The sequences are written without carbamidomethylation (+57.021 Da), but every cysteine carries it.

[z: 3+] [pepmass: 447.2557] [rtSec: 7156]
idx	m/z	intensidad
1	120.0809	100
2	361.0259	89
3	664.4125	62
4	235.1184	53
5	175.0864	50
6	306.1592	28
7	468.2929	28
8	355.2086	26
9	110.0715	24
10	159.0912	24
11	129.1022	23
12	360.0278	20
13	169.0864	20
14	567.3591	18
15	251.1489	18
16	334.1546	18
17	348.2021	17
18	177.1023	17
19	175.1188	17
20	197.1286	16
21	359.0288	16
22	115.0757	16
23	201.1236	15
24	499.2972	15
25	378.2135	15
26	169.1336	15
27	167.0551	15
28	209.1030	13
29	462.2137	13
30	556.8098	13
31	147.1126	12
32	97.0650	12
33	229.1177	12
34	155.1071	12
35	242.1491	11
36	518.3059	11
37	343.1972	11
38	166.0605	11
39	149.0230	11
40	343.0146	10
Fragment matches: {"147.11": "y(1) +K", "355.21": "y(3) +HA", "468.29": "y(4) +L", "567.36": "y(5) +V", "664.41": "y(6) +P", "334.15": "b(2) +FW", "462.21": "b(4) +AG", "129.10": "y(1)-H2O", "201.12": "y(2)-NH3", "306.16": "a(2)", "242.15": "AGL internal", "343.20": "AGLT internal", "518.31": "PVLHA internal", "110.07": "H immonium", "120.08": "F immonium", "159.09": "W immonium"}
Best candidate: FWAGLTPVLHAK
Confidence: 0.99
Mods: none
Chemical formula: C66H98N16O14
Theoretical neutral mass: 1338.7448 Da
Matched intensity: 46%
Bonds covered: 7 of 11
Species: Mus musculus
Measured neutral mass: 1338.745 Da
Order not fixed by the main ion series: F1-W2, A3-G4, L5-T6, H10-A11

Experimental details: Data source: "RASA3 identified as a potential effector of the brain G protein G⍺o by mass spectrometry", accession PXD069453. Taxon: Mus musculus. Experimental condition: material: whole brain lysate immunoprecipitate; treatment: anti-Gαo IP, GTPγS; dose: 100 µM nucleotide; extract: gel plug in-gel tryptic digest. Digest: trypsin. Measured on Q Exactive Plus.